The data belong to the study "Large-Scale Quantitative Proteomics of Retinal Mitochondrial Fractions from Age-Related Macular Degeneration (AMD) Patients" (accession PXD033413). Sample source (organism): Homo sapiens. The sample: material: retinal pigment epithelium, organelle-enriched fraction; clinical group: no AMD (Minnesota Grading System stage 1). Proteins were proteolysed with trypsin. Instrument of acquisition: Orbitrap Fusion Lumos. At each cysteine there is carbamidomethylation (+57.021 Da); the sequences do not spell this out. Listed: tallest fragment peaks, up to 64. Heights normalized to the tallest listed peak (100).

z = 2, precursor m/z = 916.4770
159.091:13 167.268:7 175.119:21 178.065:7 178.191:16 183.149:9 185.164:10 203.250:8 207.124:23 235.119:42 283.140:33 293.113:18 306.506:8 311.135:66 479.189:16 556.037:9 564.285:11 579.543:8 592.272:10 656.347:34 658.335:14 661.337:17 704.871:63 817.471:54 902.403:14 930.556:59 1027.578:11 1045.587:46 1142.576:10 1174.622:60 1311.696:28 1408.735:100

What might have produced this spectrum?
[-17.0265]-QAGALPHEDLPFWLVR (confident, 99%)

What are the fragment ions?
{"imm. W": 159.09, "y1": 175.12, "int. PH-CO": 207.12, "int. PH": 235.12, "a4": 283.14, "b4": 311.14, "int. PHED": 479.19, "int. PHEDL": 592.27, "y10++": 656.35, "b7": 658.34, "y11++": 704.87, "y6": 817.47, "b9": 902.40, "y7": 930.56, "y8-H2O": 1027.58, "y8": 1045.59, "y9": 1174.62, "y10": 1311.70, "y11": 1408.74}

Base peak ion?
That's y11 at m/z 1408.735, in other words the last 11 residues (PHEDLPFWLVR), charge 1+.

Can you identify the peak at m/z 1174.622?
Ion y9 is the peak at m/z 1174.622: the last 9 residues (EDLPFWLVR), charge 1+.

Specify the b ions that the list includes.
b4, b7 and b9.

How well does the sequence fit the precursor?
The calculated value is m/z 916.4781, and the resulting error is -1.2 ppm.